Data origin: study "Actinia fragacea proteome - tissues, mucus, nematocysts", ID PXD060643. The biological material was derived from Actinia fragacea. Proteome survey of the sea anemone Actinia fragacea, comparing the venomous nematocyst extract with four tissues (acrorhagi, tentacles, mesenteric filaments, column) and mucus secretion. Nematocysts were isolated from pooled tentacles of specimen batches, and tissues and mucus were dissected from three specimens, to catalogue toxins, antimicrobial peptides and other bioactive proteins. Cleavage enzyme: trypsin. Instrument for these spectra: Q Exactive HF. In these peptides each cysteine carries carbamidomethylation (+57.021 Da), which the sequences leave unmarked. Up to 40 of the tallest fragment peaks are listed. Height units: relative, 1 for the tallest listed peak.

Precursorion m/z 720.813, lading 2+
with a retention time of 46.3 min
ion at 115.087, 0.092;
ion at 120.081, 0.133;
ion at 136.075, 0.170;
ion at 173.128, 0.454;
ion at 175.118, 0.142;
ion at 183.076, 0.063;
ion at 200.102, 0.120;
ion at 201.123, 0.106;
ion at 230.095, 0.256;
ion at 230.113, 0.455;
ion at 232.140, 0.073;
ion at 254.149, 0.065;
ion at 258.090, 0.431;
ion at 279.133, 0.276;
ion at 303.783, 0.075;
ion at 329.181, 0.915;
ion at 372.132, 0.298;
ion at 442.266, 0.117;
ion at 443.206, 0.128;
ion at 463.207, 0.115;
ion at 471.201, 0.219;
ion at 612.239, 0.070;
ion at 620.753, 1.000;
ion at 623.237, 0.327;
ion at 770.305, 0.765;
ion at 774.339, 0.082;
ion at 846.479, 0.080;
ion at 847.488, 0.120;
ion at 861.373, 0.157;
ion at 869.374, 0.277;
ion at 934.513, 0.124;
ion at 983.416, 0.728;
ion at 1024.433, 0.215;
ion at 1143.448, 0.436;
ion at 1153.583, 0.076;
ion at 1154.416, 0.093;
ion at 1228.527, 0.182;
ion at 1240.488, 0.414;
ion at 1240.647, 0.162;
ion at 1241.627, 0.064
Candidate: SLPCNVFCCAGR
Confidence: 99%
Alternative assignments: nothing close
Elemental formula: C58H93N19O18S3; Calculated monoisotopic mass: 1439.6108 Da; Explained intensity: 58%; Cleavages seen: 9 of 11; Measured neutral mass: 1439.611 Da
Ions assigned: 120.081 immonium F | 173.128 a2 | 175.118 y1 | 201.123 b2 | 230.095 internal PC-CO | 232.140 y2 | 258.090 internal PC | 372.132 internal PCN | 463.207 y4 | 471.201 internal PCNV | 612.239 y10-NH3^2 | 620.753 y10^2 | 623.237 y5 | 770.305 y6 | 869.374 y7 | 983.416 y8 | 1143.448 y9